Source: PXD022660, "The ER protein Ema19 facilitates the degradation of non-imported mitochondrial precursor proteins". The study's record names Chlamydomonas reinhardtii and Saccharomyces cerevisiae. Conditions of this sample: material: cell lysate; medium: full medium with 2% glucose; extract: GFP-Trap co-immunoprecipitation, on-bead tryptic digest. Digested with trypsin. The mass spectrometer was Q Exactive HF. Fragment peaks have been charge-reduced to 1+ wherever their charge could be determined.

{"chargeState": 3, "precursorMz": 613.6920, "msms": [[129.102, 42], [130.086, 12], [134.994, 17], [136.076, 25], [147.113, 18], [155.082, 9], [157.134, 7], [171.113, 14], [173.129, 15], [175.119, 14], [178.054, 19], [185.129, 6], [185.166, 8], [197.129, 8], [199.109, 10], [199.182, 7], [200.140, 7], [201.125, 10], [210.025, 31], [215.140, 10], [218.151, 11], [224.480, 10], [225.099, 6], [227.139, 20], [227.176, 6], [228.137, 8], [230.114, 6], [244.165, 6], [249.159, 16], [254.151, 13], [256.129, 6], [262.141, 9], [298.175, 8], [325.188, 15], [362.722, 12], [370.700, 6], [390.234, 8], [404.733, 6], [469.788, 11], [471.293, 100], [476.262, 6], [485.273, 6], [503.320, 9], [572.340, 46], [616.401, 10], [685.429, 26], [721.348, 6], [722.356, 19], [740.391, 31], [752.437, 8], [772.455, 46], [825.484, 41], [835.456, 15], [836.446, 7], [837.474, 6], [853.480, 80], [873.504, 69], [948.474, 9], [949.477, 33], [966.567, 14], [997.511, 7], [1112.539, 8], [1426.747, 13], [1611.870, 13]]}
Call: TPGLKNELITSLTPGVAK [confident, 99%]
Modifications: none | Chemical formula: C82H143N21O26 | Monoisotopic mass: 1838.0513 Da | Error: +1.6 ppm | Intensity explained: 64% | Taxon: Saccharomyces cerevisiae | Cleavage: one end was not made by the enzyme | Residues the ladder does not order: T1-P2, L4-K5, N6-E7, P14-V16
Peak annotations: 471.293 -> y5 | 853.480 -> b8 | 873.504 -> y9 | 772.455 -> y8 | 572.340 -> y6 | 129.102 -> y1-H2O | 825.484 -> a8 | 740.391 -> b7 | 685.429 -> y7 | 147.113 -> y1 | 249.159 -> b5²⁺ | 835.456 -> b8-H2O | 325.188 -> internal-PGVA | 171.113 -> a2 | 966.567 -> b9 | 254.151 -> internal-PGV | 130.086 -> y1-NH3 | 218.151 -> y2 | 201.125 -> y2-NH3 | 215.140 -> internal-IT | 199.109 -> b2 | 155.082 -> internal-PG | 228.137 -> a3 | 197.129 -> internal-IT-H2O | 199.182 -> internal-LI-CO | 836.446 -> b8-NH3 | 200.140 -> y2-H2O | 370.700 -> b7²⁺ | 256.129 -> b3 | 485.273 -> internal-LKNE | 227.176 -> internal-LI